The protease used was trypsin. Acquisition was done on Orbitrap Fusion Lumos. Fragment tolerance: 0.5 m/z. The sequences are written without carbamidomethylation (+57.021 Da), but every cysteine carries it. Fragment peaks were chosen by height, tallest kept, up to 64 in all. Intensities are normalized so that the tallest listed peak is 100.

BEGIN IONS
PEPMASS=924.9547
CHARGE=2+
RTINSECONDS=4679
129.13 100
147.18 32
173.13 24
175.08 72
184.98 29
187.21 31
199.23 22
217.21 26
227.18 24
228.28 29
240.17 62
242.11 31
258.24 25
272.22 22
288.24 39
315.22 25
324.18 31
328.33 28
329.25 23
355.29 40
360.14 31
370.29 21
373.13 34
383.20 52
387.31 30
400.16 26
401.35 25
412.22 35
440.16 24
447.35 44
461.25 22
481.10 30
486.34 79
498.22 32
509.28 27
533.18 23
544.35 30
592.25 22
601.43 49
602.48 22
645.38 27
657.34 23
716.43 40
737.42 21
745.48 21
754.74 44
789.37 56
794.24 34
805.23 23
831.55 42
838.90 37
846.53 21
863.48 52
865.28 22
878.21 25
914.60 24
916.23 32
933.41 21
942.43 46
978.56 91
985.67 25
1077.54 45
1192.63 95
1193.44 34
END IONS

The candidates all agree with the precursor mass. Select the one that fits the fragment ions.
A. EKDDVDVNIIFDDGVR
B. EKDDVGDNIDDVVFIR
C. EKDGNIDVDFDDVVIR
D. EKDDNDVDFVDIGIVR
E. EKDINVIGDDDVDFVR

C fits best. In terms of matched b and y ions, the counts are 3 for A, 5 for B, 14 for C, 5 for D and 6 for E.

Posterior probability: 99%
Ions assigned: 1192.63 y10; 978.56 y8; 486.34 y4; 175.08 y1; 240.17 b2-H2O; 863.48 y7; 601.43 y5; 1077.54 y9; 716.43 y6; 288.24 y2; 412.22 b4-H2O; 373.13 b3; 1193.44 y10 isotope; 916.23 prec-H2O^2; 387.31 y3; 544.35 b5; 258.24 b2; 657.34 b6; 602.48 y5 isotope; 846.53 y7-NH3; 370.29 y3-NH3